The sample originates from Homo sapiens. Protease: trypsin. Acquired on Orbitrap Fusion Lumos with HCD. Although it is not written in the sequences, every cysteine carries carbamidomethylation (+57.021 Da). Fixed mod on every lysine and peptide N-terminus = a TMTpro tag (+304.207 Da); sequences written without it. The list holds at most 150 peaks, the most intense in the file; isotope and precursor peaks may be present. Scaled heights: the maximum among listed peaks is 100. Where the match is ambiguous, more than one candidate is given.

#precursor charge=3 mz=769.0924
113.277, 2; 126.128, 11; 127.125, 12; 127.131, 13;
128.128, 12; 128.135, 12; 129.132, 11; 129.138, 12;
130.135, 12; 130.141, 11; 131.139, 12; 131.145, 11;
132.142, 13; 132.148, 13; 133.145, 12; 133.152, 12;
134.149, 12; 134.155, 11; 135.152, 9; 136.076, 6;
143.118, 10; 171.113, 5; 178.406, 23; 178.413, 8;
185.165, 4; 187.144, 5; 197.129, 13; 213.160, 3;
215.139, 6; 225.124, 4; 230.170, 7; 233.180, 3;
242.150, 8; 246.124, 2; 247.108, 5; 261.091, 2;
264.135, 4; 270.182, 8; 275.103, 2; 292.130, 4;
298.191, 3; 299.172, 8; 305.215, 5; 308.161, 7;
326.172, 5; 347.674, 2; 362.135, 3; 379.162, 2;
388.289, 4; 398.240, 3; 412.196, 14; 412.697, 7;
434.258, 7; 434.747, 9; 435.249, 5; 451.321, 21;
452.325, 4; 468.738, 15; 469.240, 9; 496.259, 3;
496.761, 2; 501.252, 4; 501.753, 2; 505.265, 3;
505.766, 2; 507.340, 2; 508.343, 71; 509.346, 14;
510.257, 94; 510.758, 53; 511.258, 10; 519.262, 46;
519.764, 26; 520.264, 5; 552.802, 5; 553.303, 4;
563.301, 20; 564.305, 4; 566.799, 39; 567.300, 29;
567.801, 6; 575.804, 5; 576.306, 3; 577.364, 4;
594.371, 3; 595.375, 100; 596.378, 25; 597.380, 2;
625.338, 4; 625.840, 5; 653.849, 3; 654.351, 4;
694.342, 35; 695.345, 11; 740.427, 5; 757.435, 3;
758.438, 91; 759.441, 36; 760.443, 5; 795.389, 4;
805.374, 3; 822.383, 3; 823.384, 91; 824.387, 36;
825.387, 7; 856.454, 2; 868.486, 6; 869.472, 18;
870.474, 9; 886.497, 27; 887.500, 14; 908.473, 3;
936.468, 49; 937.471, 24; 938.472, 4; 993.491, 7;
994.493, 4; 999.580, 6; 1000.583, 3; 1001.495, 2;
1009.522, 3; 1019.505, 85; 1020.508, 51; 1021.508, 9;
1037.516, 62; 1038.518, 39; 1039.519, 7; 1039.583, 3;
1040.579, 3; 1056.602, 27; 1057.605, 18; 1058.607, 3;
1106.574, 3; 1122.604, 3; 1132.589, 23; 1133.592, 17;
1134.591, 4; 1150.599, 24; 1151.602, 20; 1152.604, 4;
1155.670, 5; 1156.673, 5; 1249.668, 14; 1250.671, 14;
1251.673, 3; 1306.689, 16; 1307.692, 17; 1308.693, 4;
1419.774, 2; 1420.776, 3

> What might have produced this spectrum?
EEMELTLVGLQYSGK
Confidence: near certain, 99%

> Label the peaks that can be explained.
126.13 reporter ion, 127.13 reporter ion, 127.13 reporter ion, 128.13 reporter ion, 128.14 reporter ion, 129.13 reporter ion, 129.14 reporter ion, 130.14 reporter ion, 130.14 reporter ion, 131.14 reporter ion, 131.15 reporter ion, 132.14 reporter ion, 132.15 reporter ion, 133.15 reporter ion, 133.15 reporter ion, 134.15 reporter ion, 134.16 reporter ion, 135.15 reporter ion, 136.08 Y immonium, 143.12 internal-GL-CO, 171.11 internal-GL, 185.17 internal-LV-CO, 187.14 internal-LT-CO, 197.13 internal-LT-H2O, 213.16 internal-LV, 215.14 internal-LT, 242.15 internal-LQ, 261.09 internal-EM, 264.14 internal-QY-CO, 270.18 internal-LVG, 292.13 internal-QY, 298.19 y3²⁺, 299.17 internal-GLQ, 305.22 whole tag, 379.16 internal-QYS, 398.24 internal-VGLQ, 434.26 b1, 434.75 y5-H2O²⁺, 435.25 y5-H2O²⁺ iso1, 451.32 y1, 452.33 y1 iso1, 508.34 y2, 509.35 y2 iso1, 563.30 b2, 564.31 b2 iso1, 577.36 y3-H2O, 595.38 y3, 596.38 y3 iso1, 597.38 y3 iso2, 694.34 b3, 695.35 b3 iso1, 740.43 y4-H2O, 758.44 y4, 759.44 y4 iso1, 760.44 y4 iso2, 795.39 a4, 805.37 b4-H2O, 823.38 b4, 824.39 b4 iso1, 825.39 b4 iso2, 868.49 y5-H2O, 869.47 y5-NH3, 870.47 y5-NH3 iso1, 886.50 y5, 887.50 y5 iso1, 908.47 a5, 936.47 b5, 937.47 b5 iso1, 938.47 b5 iso2, 999.58 y6, 1000.58 y6 iso1, 1009.52 a6, 1019.51 b6-H2O, 1020.51 b6-H2O iso1, 1021.51 b6-H2O iso2, 1037.52 b6, 1038.52 b6 iso1, 1039.52 b6 iso2, 1039.58 y7-NH3, 1040.58 y7-NH3 iso1, 1056.60 y7, 1057.61 y7 iso1, 1058.61 y7 iso2, 1122.60 a7, 1132.59 b7-H2O, 1133.59 b7-H2O iso1, 1134.59 b7-H2O iso2, 1150.60 b7, 1151.60 b7 iso1, 1152.60 b7 iso2, 1155.67 y8, 1156.67 y8 iso1, 1249.67 b8, 1250.67 b8 iso1, 1251.67 b8 iso2, 1306.69 b9, 1307.69 b9 iso1, 1308.69 b9 iso2, 1419.77 b10, 1420.78 b10 iso1

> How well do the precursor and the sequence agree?
We calculate m/z 769.0917, so the error is +0.9 ppm.

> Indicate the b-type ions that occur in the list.
b1, b2, b3, b4, b5, b6, b7, b8, b9 and b10.